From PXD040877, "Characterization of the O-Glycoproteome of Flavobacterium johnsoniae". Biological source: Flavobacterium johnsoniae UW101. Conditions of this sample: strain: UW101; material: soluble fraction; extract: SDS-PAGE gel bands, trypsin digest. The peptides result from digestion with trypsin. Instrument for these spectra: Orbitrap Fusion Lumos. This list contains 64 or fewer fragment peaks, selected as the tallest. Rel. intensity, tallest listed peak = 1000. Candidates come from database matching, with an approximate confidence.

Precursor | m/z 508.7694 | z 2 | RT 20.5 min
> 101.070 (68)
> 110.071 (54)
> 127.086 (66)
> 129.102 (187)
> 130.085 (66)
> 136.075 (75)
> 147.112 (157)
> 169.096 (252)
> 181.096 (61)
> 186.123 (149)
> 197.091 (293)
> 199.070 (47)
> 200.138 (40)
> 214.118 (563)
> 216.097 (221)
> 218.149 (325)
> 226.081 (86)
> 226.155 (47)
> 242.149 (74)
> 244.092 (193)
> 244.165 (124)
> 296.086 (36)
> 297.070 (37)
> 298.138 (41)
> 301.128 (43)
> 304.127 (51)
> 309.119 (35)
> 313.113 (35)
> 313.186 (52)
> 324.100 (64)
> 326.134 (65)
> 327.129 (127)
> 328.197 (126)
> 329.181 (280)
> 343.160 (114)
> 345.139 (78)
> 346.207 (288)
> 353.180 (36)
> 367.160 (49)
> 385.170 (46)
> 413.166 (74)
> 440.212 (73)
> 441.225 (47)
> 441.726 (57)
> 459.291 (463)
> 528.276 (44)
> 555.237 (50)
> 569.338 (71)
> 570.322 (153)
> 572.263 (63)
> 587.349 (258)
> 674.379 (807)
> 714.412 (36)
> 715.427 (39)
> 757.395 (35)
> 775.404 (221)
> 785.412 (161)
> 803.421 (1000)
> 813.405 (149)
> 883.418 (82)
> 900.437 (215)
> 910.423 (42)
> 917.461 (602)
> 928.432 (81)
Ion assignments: 803.421 y7+, 674.379 y6+, 917.461 y8+, 214.118 b2+, 459.291 y4+, 218.149 y2+, 197.091 b2-NH3+, 346.207 y3+, 329.181 y3-NH3+, 587.349 y5+, 216.097 int SQ, 900.437 y8-NH3+, 244.092 int NE, 129.102 y1-H2O+, 785.412 y7-H2O+, 147.112 y1+, 570.322 y5-NH3+, 186.123 a2+, 327.129 int ESQ-H2O, 328.197 y3-H2O+, 343.160 b3+, 226.081 int NE-H2O, 345.139 int ESQ, 242.149 int QL, 413.166 b4-NH3+, 101.070 Imm-Q, 130.085 y1-NH3+, 326.134 b3-NH3+, 313.186 int LQA, 200.138 y2-H2O+
Sequence: VNESQLQAK
Confidence in the match: secure
Modified residues: none
Molecular formula: C42H73N13O16
Precursor error: -5.5 ppm
Intensity explained: 76%
Backbone bonds with an ion: 8 of 8
Order not shown by the fragments: none